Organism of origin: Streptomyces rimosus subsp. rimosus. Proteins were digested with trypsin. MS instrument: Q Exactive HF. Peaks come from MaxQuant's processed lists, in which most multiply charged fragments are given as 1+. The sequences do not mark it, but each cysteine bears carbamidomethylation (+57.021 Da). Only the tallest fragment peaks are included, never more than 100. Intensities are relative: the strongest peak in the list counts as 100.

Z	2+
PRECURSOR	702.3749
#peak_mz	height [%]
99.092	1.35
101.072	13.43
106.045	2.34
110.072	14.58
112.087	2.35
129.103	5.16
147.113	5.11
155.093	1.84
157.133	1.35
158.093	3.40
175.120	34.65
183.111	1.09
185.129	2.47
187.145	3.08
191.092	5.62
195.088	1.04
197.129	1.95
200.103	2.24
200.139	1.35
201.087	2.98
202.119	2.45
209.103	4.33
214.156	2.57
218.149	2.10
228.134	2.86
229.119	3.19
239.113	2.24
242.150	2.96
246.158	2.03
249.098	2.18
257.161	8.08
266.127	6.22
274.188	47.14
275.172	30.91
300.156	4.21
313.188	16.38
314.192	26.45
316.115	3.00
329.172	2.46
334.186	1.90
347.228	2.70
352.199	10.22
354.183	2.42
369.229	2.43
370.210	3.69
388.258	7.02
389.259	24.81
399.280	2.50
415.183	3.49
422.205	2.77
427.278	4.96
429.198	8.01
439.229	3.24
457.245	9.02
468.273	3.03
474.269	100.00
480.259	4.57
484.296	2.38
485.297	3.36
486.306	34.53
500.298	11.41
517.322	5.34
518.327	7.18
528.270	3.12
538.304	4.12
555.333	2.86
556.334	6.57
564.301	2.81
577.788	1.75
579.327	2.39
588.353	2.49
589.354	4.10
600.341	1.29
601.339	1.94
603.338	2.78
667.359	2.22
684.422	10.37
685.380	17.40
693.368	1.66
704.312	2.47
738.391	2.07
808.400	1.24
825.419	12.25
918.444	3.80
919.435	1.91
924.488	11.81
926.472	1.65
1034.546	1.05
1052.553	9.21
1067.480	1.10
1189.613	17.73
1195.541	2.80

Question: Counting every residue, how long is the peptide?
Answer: 12 residues.

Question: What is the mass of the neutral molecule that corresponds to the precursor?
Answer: Taking the proton mass 1.00728 off the m/z and then multiplying by 2 gives 1402.735 Da.

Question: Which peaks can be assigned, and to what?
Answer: immonium Q at 101.07 | immonium H at 110.07 | immonium R-NH3 at 112.09 | y1-NH3 at 158.09 | y1 at 175.12 | a2 at 187.15 | b2-H2O at 197.13 | b3-H2O at 334.19 | b3 at 352.20 | b4 at 480.26 | y4 at 486.31 | b5 at 579.33 | parent-H2O^2+ at 693.37 | y6 at 738.39 | y7-NH3 at 808.40 | y7 at 825.42 | b8 at 918.44 | y8 at 924.49 | y9-H2O at 1034.55 | y9 at 1052.55 | y10 at 1189.61

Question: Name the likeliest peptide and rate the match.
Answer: TLHQVSHDPTLR
Conf.: secure

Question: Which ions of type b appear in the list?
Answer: b3, b4, b5 and b8.

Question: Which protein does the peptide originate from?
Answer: Depupylase (dop, A0ABY3ZA86), residues 286 to 297.